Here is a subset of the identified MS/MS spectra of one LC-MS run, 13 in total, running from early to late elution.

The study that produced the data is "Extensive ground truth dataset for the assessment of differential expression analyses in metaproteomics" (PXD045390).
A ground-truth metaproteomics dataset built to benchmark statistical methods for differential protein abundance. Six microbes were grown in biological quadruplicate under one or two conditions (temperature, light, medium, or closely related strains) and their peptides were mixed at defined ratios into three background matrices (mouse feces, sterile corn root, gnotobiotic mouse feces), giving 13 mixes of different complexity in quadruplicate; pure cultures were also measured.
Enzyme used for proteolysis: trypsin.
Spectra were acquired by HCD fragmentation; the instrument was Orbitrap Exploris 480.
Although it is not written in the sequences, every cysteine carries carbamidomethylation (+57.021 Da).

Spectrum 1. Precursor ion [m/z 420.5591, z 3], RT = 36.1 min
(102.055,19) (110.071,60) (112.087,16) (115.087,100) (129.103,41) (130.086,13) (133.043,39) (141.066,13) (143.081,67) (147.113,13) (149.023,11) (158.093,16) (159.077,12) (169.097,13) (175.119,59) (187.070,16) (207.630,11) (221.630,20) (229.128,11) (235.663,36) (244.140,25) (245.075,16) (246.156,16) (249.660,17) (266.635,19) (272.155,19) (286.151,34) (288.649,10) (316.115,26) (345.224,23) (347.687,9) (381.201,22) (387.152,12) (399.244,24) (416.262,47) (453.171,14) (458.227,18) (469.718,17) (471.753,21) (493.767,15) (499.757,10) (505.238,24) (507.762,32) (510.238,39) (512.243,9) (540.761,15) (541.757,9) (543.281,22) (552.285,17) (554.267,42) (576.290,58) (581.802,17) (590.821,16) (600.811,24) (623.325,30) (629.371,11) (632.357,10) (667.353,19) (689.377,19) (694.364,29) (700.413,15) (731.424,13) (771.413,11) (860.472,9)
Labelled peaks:
  175.119 y1 +R
  246.156 y2 +A
  345.224 y3 +V
  416.262 y4 +A
  576.290 y5 +C
  288.649 y5^2
  689.377 y6 +I
  552.285 y9^2 +REE
  221.630 b3^2 +RRE
  286.151 b4^2 +E
  458.227 b7^2 +ICA
  507.762 b8^2 +V
  543.281 b9^2 +A
  158.093 y1-NH3
  229.128 y2-NH3
  554.267 b4-NH3
  667.353 b5-NH3
  102.055 E immonium
  112.087 R-NH3 immonium
  133.043 C(cam) immonium
Candidate peptides:
- RREEICAVAR: firm, 99%
PTMs: only the fixed ones
Theoretical neutral mass: 1258.6564 Da
Matched intensity: 36%

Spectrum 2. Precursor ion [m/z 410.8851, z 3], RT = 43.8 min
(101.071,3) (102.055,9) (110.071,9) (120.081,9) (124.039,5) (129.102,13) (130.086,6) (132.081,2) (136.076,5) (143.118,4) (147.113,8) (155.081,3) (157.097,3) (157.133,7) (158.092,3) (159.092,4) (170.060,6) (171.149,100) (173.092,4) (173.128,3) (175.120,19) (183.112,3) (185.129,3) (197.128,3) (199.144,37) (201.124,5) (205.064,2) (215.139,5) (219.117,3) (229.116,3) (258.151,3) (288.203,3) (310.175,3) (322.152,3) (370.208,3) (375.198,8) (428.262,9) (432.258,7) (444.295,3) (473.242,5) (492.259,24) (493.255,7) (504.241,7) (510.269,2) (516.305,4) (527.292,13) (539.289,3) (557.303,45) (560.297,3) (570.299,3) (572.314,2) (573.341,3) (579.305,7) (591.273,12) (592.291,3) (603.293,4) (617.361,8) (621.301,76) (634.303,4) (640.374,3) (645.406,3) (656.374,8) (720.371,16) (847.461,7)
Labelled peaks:
  175.120 y1 +R
  375.198 y3 +AE
  504.241 y4 +E
  591.273 y5 +S
  527.292 b4
  640.374 b5 +L
  158.092 y1-NH3
  510.269 b4-NH3
  101.071 a1
  102.055 E immonium
Candidate peptides:
- QRLELSEAER: good, 90%
PTMs: none
Theoretical neutral mass: 1229.6364 Da
Matched intensity: 13%

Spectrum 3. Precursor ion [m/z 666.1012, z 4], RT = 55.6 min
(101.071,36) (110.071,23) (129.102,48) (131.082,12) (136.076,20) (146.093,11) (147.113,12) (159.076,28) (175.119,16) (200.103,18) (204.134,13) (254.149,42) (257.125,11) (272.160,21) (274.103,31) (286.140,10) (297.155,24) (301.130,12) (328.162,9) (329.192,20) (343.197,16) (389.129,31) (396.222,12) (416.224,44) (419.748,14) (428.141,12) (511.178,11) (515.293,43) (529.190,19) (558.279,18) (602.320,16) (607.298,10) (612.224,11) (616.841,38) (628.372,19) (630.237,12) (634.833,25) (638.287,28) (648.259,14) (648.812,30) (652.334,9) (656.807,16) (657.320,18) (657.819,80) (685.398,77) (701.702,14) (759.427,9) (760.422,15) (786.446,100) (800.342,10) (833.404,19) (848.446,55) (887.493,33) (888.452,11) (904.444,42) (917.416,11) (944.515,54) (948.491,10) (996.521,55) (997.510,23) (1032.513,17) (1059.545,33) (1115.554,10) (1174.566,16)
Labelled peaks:
  175.119 y1 +R
  419.748 y7^2
  616.841 y11^2
  848.446 y15^2
  996.521 y18^2 +PAQ
  159.076 b2 +GT
  272.160 b3 +L
  343.197 b4 +A
  254.149 b3-H2O
  396.222 b5-H2O
  948.491 b10-H2O
  131.082 a2
  297.155 QPA internal
  328.162 AQQ internal
  101.071 Q immonium
  110.071 H immonium
Candidate peptides:
- GTLAAQQPAQPTQHPPAEPLPAERR: good, 90%
PTMs: none
Theoretical neutral mass: 2660.3783 Da
Matched intensity: 26%
Another precursor seems to contribute: TGDDGTTGLVSGPR/2 at m/z 666.82, with b3 274.103, y3 329.192, b4 389.129, y4 416.224, y5 515.293, y7 685.398, y8 786.446, y9 887.493, b10 917.416, y10 944.515, y11 1059.545, y12 1174.566

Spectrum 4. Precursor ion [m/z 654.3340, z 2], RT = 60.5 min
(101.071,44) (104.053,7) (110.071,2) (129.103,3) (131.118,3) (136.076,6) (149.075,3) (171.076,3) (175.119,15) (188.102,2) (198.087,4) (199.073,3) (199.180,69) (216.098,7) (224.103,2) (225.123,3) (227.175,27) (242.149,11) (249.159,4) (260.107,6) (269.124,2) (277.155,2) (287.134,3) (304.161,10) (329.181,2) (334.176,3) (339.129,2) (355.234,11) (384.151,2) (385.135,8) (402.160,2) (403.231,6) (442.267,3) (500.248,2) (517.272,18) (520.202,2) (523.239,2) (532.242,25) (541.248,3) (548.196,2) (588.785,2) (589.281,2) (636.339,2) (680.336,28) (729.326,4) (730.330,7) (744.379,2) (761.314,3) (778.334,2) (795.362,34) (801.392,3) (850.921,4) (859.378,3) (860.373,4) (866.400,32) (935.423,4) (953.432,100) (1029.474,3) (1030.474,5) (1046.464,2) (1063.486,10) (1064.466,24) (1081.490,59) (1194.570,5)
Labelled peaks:
  175.119 y1 +R
  304.161 y2 +E
  403.231 y3 +V
  517.272 y4 +N
  680.336 y5 +Y
  795.362 y6 +D
  866.400 y7 +A
  953.432 y8 +S
  1081.490 y9 +Q
  541.248 y9^2
  1194.570 y10 +L
  227.175 b2 +LL
  355.234 b3 +Q
  442.267 b4 +S
  287.134 y2-NH3
  500.248 y4-NH3
  778.334 y6-NH3
  935.423 y8-H2O
  1063.486 y9-H2O
  1064.466 y9-NH3
  532.242 y9-H2O^2
  588.785 y10-H2O^2
  589.281 y10-NH3^2
  199.180 a2
  188.102 QS-CO internal
  198.087 QS-H2O internal
  216.098 QS internal
  242.149 LQ internal
  329.181 LQS internal
  402.160 QSAD internal
  101.071 Q immonium
  136.076 Y immonium
Candidate peptides:
- LLQSADYNVER: firm, 99%
PTMs: none
Theoretical neutral mass: 1306.6517 Da
Matched intensity: 84%

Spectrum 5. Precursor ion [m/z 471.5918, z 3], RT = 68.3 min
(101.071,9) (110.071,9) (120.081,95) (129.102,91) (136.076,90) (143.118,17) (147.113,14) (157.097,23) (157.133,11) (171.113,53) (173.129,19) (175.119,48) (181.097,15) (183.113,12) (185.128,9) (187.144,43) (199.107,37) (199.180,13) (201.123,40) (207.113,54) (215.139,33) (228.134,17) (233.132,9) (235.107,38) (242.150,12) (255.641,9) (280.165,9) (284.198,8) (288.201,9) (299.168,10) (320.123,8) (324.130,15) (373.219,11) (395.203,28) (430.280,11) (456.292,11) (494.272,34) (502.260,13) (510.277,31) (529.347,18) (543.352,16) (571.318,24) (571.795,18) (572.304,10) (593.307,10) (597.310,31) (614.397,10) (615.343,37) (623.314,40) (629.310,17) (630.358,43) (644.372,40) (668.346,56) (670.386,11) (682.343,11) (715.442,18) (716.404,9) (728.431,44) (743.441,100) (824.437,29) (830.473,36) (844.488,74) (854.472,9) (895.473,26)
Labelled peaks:
  175.119 y1 +R
  510.277 y4 +PTH
  255.641 y4^2
  597.310 y5 +S
  668.346 y6 +A
  824.437 y8 +GV
  895.473 y9 +A
  235.107 b2 +YA
  571.318 b6-H2O
  228.134 AGV internal
  242.150 ALG internal
  284.198 LGI internal
  110.071 H immonium
  136.076 Y immonium
Candidate peptides:
- YALGIAGVASPTHR: firm, 99%
PTMs: none
Theoretical neutral mass: 1411.7572 Da
Matched intensity: 24%
Another precursor seems to contribute: ISISSPIAR/2 at m/z 472.28, with b2 201.123, y4 456.292, y6 630.358, y7 743.441, y8 830.473

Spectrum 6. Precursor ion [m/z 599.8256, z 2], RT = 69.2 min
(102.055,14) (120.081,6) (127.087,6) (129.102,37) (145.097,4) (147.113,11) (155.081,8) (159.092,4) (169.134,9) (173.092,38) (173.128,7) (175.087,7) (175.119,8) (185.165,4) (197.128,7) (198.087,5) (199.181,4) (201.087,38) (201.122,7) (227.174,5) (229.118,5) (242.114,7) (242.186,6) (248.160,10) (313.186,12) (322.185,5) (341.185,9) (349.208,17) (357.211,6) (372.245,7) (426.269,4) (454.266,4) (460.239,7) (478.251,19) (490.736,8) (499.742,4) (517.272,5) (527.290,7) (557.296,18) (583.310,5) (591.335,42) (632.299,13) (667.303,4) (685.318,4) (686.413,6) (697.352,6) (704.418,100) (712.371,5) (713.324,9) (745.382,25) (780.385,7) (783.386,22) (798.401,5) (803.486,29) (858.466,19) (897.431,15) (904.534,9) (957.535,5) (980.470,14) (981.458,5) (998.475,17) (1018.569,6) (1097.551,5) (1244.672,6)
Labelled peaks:
  175.119 y1 +R
  517.272 y5
  632.299 y6 +D
  745.382 y7 +I
  858.466 y8 +I
  957.535 y9 +V
  242.114 b3 +SGP
  341.185 b4 +V
  454.266 b5 +I
  313.186 a4
  426.269 a5
  102.055 E immonium
Candidate peptides:
- SGPVIIDAAEAR: good, 90%
PTMs: none
Theoretical neutral mass: 1197.6354 Da
Matched intensity: 16%

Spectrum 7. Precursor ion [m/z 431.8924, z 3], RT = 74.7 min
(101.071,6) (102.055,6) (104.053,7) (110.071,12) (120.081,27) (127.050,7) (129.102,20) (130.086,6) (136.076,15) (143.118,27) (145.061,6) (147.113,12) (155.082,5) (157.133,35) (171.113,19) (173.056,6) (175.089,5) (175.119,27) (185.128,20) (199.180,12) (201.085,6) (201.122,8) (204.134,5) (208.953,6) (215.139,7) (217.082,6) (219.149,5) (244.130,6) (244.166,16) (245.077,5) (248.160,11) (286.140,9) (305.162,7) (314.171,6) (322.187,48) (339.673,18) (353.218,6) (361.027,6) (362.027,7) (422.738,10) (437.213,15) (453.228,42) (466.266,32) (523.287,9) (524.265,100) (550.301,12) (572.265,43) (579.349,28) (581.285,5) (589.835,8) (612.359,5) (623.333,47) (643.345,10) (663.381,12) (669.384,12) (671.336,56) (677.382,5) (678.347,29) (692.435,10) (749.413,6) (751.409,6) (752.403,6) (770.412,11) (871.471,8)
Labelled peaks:
  175.119 y1 +R
  322.187 y2 +F
  453.228 y3 +M
  524.265 y4 +A
  623.333 y5 +V
  244.130 b2 +KD
  572.265 b6
  671.336 b7 +V
  305.162 y2-NH3
  643.345 a7
  143.118 VA-CO internal
  171.113 VA internal
  201.085 EA internal
  217.082 DE-CO internal
  245.077 DE internal
  102.055 E immonium
  104.053 M immonium
  120.081 F immonium
Candidate peptides:
- KDEAAGVVAMFR: firm, 99%
PTMs: none
Theoretical neutral mass: 1292.6547 Da
Matched intensity: 49%
Another precursor seems to contribute: GDLIAFTK/2 at m/z 432.74, with y1 147.113, b2 173.056, y2 248.160, b3 286.140, y4 466.266, y5 579.349, y6 692.435

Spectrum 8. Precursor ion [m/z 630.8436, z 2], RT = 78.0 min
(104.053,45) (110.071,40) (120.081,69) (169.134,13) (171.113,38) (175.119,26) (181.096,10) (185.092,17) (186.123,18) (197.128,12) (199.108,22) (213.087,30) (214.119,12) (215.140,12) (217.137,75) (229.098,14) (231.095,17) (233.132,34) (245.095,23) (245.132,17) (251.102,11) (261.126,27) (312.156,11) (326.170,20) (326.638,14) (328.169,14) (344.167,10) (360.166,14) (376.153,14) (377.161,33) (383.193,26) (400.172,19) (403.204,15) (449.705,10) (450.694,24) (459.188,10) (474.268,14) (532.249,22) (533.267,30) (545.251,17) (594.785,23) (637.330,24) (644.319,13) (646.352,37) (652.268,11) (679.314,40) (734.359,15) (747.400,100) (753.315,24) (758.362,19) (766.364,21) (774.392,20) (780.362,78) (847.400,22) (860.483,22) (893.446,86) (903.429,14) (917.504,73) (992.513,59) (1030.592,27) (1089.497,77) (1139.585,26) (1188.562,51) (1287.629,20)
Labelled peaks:
  175.119 y1 +R
  533.267 y4 +EQT
  646.352 y5 +L
  747.400 y6 +T
  860.483 y7 +L
  917.504 y8 +G
  1030.592 y9 +L
  231.095 b2 +ET
  213.087 b2-H2O
  326.170 b3-H2O
  383.193 b4-H2O
Candidate peptides:
- ETLGLTLEQTR: firm, 99%
PTMs: none
Theoretical neutral mass: 1259.6721 Da
Matched intensity: 23%
Another precursor seems to contribute: M[Oxidation]LDPMVVGEEHYEVAR/3 at m/z 630.96, with b2 261.126, b3 376.153, y4 474.268, y5 637.330, y6 774.392, y7 903.429, y9 1089.497, y10 1188.562, y11 1287.629

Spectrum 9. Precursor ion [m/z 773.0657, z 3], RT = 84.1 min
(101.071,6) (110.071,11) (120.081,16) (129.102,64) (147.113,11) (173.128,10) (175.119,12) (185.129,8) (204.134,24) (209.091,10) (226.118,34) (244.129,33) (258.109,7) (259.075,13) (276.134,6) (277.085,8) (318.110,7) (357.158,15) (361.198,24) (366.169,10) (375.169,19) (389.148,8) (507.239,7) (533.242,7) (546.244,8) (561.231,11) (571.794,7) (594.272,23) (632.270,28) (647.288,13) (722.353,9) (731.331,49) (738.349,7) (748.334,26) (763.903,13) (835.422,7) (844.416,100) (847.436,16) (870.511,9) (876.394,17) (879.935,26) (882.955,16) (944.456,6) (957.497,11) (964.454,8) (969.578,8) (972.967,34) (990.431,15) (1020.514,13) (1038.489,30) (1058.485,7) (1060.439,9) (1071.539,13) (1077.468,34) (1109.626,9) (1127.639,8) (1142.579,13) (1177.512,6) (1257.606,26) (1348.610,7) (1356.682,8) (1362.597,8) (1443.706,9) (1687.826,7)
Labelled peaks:
  175.119 y1 +R
  361.198 y2 +W
  533.242 y4 +GD
  647.288 y5 +N
  748.334 y6 +T
  876.394 y7 +Q
  990.431 y8 +N
  1077.468 y9 +S
  1348.610 y12 +ASI
  870.511 b8
  969.578 b9 +V
  1127.639 b11 +AS
  1060.439 y9-NH3
  1109.626 b11-H2O
  101.071 Q immonium
Candidate peptides:
- LKANLTQTVASISNQTNGDWR: firm, 99%
PTMs: none
Theoretical neutral mass: 2316.1822 Da
Matched intensity: 20%
Another precursor seems to contribute: DKMGEAPFSVDANLLHSSSEGK/3 at m/z 773.70, with y1 147.113, y2 204.134, b2 244.129, b3 375.169, y5 507.239, b5 561.231, y6 594.272, b6 632.270, y7 731.331, y8 844.416, y9 957.497, y10 1071.539, y11 1142.579, b11 1177.512, y12 1257.606, b13 1362.597, y14 1443.706, y16 1687.826

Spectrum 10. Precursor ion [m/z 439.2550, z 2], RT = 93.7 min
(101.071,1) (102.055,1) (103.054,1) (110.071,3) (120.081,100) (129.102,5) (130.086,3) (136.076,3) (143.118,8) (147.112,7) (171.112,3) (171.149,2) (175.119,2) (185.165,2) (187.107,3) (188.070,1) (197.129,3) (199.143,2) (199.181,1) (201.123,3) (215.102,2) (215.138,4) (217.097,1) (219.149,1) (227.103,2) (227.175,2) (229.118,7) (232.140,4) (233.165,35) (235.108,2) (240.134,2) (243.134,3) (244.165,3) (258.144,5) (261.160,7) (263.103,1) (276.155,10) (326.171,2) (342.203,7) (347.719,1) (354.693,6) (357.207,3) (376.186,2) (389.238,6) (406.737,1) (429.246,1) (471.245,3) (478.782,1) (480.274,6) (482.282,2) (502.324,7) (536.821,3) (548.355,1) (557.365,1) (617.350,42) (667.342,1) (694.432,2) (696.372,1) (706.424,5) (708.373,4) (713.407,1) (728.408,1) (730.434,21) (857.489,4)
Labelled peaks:
  147.112 y1 +K
  276.155 y2 +E
  389.238 y3 +L
  502.324 y4 +L
  617.350 y5 +D
  730.434 y6 +L
  261.160 b2 +FL
  376.186 b3 +D
  129.102 y1-H2O
  130.086 y1-NH3
  258.144 y2-H2O
  713.407 y6-NH3
  357.207 y6-NH3^2
  233.165 a2
  199.181 LL-CO internal
  201.123 LD-CO internal
  215.138 LE-CO internal
  227.175 LL internal
  229.118 LD internal
  243.134 LE internal
  342.203 LDL internal
  471.245 DLLE internal
  102.055 E immonium
  120.081 F immonium
Candidate peptides:
- FLDLLEK: firm, 99%
PTMs: none
Theoretical neutral mass: 876.4957 Da
Matched intensity: 74%

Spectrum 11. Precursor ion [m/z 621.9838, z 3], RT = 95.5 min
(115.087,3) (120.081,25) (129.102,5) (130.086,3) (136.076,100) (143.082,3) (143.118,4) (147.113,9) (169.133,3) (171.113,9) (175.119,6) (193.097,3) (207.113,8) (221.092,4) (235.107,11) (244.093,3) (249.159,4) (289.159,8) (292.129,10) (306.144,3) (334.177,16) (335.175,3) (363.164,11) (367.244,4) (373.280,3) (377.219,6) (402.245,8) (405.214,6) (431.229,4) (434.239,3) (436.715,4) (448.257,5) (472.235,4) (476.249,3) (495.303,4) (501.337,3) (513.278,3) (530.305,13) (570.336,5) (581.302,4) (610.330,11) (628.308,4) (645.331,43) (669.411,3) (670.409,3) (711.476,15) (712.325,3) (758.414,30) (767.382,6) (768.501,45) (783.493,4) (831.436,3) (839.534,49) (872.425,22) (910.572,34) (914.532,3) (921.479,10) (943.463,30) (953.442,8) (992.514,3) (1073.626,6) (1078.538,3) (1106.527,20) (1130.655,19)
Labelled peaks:
  175.119 y1 +R
  289.159 y2 +N
  402.245 y3 +L
  530.305 y4 +Q
  645.331 y5 +D
  758.414 y6 +L
  921.479 y7 +Y
  992.514 y8 +A
  367.244 b3 +RPI
  495.303 b4 +Q
  610.330 b5 +D
  872.425 b7 +FD
  436.715 b7^2
  943.463 b8 +A
  472.235 b8^2
  1106.527 b9 +Y
  513.278 y4-NH3
  628.308 y5-NH3
  207.113 AY-CO internal
  235.107 AY internal
  244.093 QD internal
  120.081 F immonium
  136.076 Y immonium
Candidate peptides:
- RPIQDFDAYLDQLNR: firm, 99%
PTMs: none
Theoretical neutral mass: 1862.9275 Da
Matched intensity: 52%
Another precursor seems to contribute: IGYAAGPIQLIK/2 at m/z 622.37, with y1 147.113, b2 171.113, b3 334.177, y3 373.280, b4 405.214, b5 476.249, y4 501.337, y6 711.476, y7 768.501, y8 839.534, y9 910.572, y11 1130.655

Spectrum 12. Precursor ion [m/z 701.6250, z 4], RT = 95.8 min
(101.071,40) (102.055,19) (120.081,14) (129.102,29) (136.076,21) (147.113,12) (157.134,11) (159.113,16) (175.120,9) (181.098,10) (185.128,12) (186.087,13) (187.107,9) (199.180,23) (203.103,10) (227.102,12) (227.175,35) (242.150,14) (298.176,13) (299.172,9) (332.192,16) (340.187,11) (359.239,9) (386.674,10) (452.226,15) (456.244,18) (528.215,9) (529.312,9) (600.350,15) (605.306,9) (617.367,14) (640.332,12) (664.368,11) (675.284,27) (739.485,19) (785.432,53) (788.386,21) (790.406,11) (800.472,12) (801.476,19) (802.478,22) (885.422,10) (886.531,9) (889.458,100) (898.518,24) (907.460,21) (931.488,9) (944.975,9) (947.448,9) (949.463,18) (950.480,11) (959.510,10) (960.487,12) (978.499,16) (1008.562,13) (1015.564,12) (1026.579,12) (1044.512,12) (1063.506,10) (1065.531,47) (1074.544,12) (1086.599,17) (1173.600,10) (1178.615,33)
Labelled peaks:
  147.113 y1 +K
  332.192 y4 +GAG
  617.367 y7 +TAL
  959.510 y11
  1074.544 y12 +D
  1173.600 y13 +V
  889.458 y19^2
  529.312 b4
  600.350 b5 +A
  785.432 b7 +GQ
  898.518 b8 +L
  1026.579 b9 +Q
  129.102 y1-H2O
  187.107 y2-NH3
  944.975 y20-NH3^2
  1065.531 y22-NH3^2
  1008.562 b9-H2O
  186.087 GAG internal
  242.150 IAG internal
  299.172 GQL internal
  605.306 PAGELH internal
  101.071 Q immonium
  102.055 E immonium
Candidate peptides:
- KTWIAGQLQPAGELHVDDGAVTALGAGK: good, 90%
PTMs: none
Theoretical neutral mass: 2802.4664 Da
Matched intensity: 45%
Another precursor seems to contribute: TTIAEM[Oxidation]GPLLLAR/2 at m/z 701.39, with y1 175.120, b2 203.103, y3 359.239, y7 739.485, y9 1015.564, y10 1086.599

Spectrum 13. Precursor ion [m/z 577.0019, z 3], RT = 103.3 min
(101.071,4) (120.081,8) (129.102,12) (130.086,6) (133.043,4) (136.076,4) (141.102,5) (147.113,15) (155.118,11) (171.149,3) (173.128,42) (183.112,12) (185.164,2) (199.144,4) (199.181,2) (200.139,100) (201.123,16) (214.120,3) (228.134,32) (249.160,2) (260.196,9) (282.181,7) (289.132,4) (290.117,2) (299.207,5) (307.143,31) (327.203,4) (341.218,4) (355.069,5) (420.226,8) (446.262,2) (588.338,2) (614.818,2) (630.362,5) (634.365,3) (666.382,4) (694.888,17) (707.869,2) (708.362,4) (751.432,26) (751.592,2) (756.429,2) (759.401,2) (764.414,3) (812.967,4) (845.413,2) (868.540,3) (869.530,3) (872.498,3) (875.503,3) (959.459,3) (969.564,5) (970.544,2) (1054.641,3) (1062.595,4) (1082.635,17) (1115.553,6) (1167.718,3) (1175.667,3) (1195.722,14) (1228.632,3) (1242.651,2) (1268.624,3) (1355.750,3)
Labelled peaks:
  147.113 y1 +K
  307.143 y2 +C
  420.226 y3 +I
  630.362 y5 +PI
  759.401 y6 +E
  1062.595 y8 +FR
  1175.667 y9 +I
  588.338 y9^2
  666.382 y11^2 +GV
  694.888 y12^2 +G
  751.432 y13^2 +L
  228.134 b2 +NI
  341.218 b3 +L
  129.102 y1-H2O
  130.086 y1-NH3
  289.132 y2-H2O
  290.117 y2-NH3
  200.139 a2
  214.120 GGV internal
  327.203 LGGV internal
  120.081 F immonium
  133.043 C(cam) immonium
Candidate peptides:
- NILGGVIFREPIICK: firm, 99%
PTMs: only the fixed ones
Theoretical neutral mass: 1727.9756 Da
Matched intensity: 56%
Another precursor seems to contribute: TVLSVLGVNHFDADLK/3 at m/z 576.65, with b2 201.123, y2 260.196, y4 446.262, y7 845.413, y8 959.459, y10 1115.553, y11 1228.632